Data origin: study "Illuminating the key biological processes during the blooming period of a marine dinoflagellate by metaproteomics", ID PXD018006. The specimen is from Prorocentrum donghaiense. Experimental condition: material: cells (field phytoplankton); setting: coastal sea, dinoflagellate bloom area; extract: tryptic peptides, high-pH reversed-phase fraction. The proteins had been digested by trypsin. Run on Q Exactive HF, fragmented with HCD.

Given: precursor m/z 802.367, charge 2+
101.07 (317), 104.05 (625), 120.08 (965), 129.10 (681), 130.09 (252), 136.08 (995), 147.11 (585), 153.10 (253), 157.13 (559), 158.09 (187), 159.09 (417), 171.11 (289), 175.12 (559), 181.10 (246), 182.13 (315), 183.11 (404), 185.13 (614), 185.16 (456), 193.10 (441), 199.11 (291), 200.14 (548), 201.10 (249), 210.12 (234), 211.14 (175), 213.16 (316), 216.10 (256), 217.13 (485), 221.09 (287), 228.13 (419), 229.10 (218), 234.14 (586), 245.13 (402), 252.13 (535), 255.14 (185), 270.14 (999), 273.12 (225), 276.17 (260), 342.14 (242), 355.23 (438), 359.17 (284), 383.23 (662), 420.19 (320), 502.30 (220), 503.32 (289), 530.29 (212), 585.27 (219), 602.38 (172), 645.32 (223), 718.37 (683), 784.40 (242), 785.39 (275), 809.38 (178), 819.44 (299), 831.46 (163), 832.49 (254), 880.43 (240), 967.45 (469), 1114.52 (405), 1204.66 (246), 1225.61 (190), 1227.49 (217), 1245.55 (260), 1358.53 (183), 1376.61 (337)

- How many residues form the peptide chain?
  It contains 14 residues.

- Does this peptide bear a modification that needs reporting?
  Negative.

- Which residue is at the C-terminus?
  R, that is, arginine.

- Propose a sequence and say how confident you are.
  #1 QVMMFSATMTAETR | confident, 99%

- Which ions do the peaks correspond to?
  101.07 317 a1
104.05 625 immonium M
120.08 965 immonium F
129.10 681 ?
130.09 252 ?
136.08 995 ?
147.11 585 ?
153.10 253 ?
157.13 559 ?
158.09 187 y1-NH3
159.09 417 ?
171.11 289 ?
175.12 559 y1
181.10 246 ?
182.13 315 ?
183.11 404 ?
185.13 614 ?
185.16 456 ?
193.10 441 ?
199.11 291 ?
200.14 548 a2
201.10 249 ?
210.12 234 b2-H2O
211.14 175 ?
213.16 316 ?
216.10 256 ?
217.13 485 ?
221.09 287 ?
228.13 419 b2
229.10 218 ?
234.14 586 ?
245.13 402 ?
252.13 535 ?
255.14 185 ?
270.14 999 ?
273.12 225 ?
276.17 260 y2
342.14 242 b3-NH3
355.23 438 ?
359.17 284 b3
383.23 662 ?
420.19 320 ?
502.30 220 ?
503.32 289 ?
530.29 212 ?
585.27 219 ?
602.38 172 ?
645.32 223 ?
718.37 683 ?
784.40 242 ?
785.39 275 ?
809.38 178 y7
819.44 299 ?
831.46 163 ?
832.49 254 ?
880.43 240 y8
967.45 469 y9
1114.52 405 y10
1204.66 246 ?
1225.61 190 ?
1227.49 217 ?
1245.55 260 y11
1358.53 183 ?
1376.61 337 y12

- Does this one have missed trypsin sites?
  No site was missed.

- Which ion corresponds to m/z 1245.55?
  m/z 1245.55 is labelled y11, which refers to the last 11 residues (MFSATMTAETR), charge 1+.